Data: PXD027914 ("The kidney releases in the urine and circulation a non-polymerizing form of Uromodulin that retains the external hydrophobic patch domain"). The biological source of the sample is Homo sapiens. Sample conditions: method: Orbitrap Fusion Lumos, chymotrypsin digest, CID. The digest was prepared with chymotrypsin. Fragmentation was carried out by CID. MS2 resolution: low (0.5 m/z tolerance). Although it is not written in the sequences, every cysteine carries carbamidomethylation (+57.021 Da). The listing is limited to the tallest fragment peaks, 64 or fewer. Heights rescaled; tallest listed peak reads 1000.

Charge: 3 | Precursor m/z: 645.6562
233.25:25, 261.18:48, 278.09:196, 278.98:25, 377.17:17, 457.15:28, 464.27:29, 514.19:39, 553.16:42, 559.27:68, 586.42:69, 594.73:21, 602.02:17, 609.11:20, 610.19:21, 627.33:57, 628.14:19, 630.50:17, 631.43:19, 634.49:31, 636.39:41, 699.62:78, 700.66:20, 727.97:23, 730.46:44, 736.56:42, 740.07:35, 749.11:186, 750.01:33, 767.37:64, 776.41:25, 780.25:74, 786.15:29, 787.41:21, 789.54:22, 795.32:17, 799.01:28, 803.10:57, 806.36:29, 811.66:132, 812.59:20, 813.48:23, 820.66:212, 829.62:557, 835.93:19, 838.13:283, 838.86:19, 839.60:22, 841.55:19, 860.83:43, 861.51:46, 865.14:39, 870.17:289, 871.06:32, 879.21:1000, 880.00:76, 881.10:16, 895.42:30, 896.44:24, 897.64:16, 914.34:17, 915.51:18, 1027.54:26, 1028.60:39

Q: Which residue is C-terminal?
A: Cysteine, C.

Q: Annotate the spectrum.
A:
- a2, 233.25
- b2, 261.18
- y2, 278.09
- y4, 464.27
- y6, 636.39
- b14++, 736.56
- y15++, 789.54
- b16-H2O++, 820.66
- b16++, 829.62
- y16++, 838.13
- b17-H2O++, 870.17
- b17++, 879.21
- b9, 1027.54

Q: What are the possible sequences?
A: IFPPSDEQLKSGTASVVC
Est. probability: 99%

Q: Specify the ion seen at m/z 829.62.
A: m/z 829.62 is assigned as b16++, that is, the first 16 residues (IFPPSDEQLKSGTASV), charge 2+.

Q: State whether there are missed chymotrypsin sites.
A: 1 in total, after L9.

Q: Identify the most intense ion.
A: For m/z 879.21, the assignment is b17++: the first 17 residues (IFPPSDEQLKSGTASVV), charge 2+.

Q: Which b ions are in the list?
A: b2, b9, b14, b16 and b17.